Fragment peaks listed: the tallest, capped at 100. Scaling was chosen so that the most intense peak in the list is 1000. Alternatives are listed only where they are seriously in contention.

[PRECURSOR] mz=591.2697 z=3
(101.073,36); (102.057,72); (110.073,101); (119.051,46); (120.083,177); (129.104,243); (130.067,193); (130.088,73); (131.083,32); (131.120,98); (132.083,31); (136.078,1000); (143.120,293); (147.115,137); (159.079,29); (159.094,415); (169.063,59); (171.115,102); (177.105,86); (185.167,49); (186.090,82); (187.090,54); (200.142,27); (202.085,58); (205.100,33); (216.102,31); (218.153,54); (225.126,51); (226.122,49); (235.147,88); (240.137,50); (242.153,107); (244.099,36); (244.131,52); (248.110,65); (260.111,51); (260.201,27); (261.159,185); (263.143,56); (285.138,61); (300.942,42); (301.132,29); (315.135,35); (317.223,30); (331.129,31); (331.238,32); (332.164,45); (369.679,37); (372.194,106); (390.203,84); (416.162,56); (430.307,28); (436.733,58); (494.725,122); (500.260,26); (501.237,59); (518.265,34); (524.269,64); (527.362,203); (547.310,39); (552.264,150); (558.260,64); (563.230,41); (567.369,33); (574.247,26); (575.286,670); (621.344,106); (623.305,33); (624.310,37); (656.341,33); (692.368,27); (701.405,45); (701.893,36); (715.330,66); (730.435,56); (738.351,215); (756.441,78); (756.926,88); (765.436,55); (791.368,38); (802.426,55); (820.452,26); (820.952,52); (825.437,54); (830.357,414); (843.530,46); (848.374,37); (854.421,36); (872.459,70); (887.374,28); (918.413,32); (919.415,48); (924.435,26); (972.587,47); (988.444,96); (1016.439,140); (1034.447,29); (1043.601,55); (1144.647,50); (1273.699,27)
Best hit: EGVFHYDWYGQENK [0.99]
Calculated monoisotopic mass: 1770.7638 Da | Error: +13.2 ppm | Intensity explained: 58% | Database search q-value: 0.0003 | Protein match: 6-phosphogluconate dehydrogenase, decarboxylating (gndA, A0AAW9K7Q2) | Taxon: Carnobacterium maltaromaticum | Precursor neutral mass: 1770.787 Da
Peak labels: 101.07 is immonium Q, 102.06 is a1, 110.07 is immonium H, 120.08 is immonium F, 129.10 is y1-H2O, 130.09 is y1-NH3, 131.08 is y2^2, 136.08 is immonium Y, 147.12 is y1, 159.08 is a2, 159.09 is immonium W, 169.06 is b2-H2O, 186.09 is internal-GQ, 187.09 is y3-NH3^2, 216.10 is internal-EN-CO, 244.10 is internal-EN, 244.13 is y2-NH3, 261.16 is y2, 285.14 is internal-FH, 301.13 is internal-HY, 315.14 is internal-GQE, 369.68 is y6^2, 372.19 is y3-H2O, 390.20 is y3, 416.16 is internal-HYD, 501.24 is y4-NH3, 518.27 is y4, 552.26 is b5-H2O, 558.26 is y5-NH3, 563.23 is internal-FHYD, 575.29 is y5, 715.33 is b6-H2O, 738.35 is y6, 830.36 is b7-H2O, 848.37 is b7, 924.44 is y7, 1016.44 is b8-H2O, 1034.45 is b8
Probable second peptide in the scan: AVSNEETAEIYHLGIK/3 at m/z 591.98, with 171.12 is b2, 260.20 is y2, 317.22 is y3, 430.31 is y4, 567.37 is y5, 730.44 is y6, 1043.60 is y9, 1144.65 is y10, 1273.70 is y11

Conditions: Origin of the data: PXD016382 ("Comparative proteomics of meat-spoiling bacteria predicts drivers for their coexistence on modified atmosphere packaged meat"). The sample: material: bacterial cells; medium: meat simulation medium; time: exponential growth phase. The protease used was trypsin. The fragmentation method was HCD, and the measurements were made on Q Exactive HF-X.